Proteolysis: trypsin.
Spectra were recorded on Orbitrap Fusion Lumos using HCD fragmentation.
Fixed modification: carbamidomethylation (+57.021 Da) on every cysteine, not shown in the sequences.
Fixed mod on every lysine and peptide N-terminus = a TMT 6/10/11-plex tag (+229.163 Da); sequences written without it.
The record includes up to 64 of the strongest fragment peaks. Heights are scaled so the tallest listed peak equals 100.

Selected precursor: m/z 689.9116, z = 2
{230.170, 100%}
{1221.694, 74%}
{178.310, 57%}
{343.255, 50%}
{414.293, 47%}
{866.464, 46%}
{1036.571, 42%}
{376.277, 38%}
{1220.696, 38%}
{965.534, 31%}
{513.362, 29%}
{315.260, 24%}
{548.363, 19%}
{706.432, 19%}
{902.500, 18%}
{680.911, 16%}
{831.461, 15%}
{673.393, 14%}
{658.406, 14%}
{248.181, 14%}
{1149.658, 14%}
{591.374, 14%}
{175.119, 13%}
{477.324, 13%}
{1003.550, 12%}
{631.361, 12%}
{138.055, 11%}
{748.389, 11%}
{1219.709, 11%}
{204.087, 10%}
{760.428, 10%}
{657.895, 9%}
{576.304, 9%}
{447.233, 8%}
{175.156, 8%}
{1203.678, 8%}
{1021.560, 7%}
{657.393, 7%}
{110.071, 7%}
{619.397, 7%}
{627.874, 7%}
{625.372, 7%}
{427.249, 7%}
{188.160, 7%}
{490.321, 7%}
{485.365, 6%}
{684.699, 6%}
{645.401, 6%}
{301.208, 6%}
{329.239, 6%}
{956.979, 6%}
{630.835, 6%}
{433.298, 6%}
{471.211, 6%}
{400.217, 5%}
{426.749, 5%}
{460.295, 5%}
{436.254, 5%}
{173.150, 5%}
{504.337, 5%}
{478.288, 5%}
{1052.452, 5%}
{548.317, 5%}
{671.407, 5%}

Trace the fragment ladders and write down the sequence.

The precursor at m/z 689.9116 with charge 2+ has a neutral mass of 1377.809 Da.

y series, C-terminal residue first, counted from water plus a proton (19.018):
y1 376.277: +357.259 = K(+229.16)
y2 477.324: +101.047 = T
y3 548.363: +71.039 = A
y4 619.397: +71.034 = A
y5 706.432: +87.035 = S
y6 866.464: +160.032 = C(+57.02)
y7 965.534: +99.070 = V
y8 1036.571: +71.037 = A
Mass difference, last y ion to MH+: 342.24 = L/I with the terminal +229.16

b series | from N-terminus | start H+ (1.007):
b1 343.255: +342.248 = L/I with the terminal +229.16
b2 414.293: +71.038 = A
b3 513.362: +99.069 = V
b4 673.393: +160.031 = C(+57.02)
b5 760.428: +87.035 = S
b6 831.461: +71.033 = A
b7 902.500: +71.039 = A
b8 1003.550: +101.050 = T
Remainder from the last b ion to MH+ minus water: 357.26 = K(+229.16)

The spectrum is assigned to LAVCSAATK, calculated mass 1377.806 Da. Note that the steps do not separate L from I.

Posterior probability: 99%
Assignments:
230.170: whole tag
343.255: b1
414.293: b2
866.464: y6
1036.571: y8
376.277: y1
965.534: y7
513.362: b3
315.260: a1
548.363: y3
706.432: y5
902.500: b7
680.911: parent-H2O^2+
831.461: b6
673.393: b4
477.324: y2
1003.550: b8
760.428: b5
619.397: y4
485.365: a3
645.401: a4
460.295: y2-NH3